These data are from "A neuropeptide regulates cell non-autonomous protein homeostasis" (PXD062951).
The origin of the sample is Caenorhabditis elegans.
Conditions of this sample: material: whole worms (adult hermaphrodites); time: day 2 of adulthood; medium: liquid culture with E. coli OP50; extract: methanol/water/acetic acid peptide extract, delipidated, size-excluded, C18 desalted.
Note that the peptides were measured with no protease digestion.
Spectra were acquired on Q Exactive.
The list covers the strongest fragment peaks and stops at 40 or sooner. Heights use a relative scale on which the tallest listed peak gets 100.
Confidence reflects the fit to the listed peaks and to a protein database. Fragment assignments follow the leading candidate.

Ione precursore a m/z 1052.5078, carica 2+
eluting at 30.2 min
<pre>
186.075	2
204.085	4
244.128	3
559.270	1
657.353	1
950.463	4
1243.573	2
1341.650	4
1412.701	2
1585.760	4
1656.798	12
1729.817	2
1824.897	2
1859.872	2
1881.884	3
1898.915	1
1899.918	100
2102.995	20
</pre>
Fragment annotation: 244.128 (y3 +PAG) | 657.353 (y7) | 1341.650 (y13) | 1412.701 (y14 +A) | 1729.817 (y17 +STE) | 1899.918 (y19 +AV) | 950.463 (y19(2+))
ID: TCAVSTEAPEKQSDVKDAPAG
Estimated probability: 0.90
Mods: none; Molecular formula: C86H142N24O35S; Monoisotopic mass: 2102.9790 Da; Explained intensity: 69%; Bonds covered: 6 of 20; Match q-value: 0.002; Protein's organism: Caenorhabditis elegans; Measured neutral mass: 2103.001 Da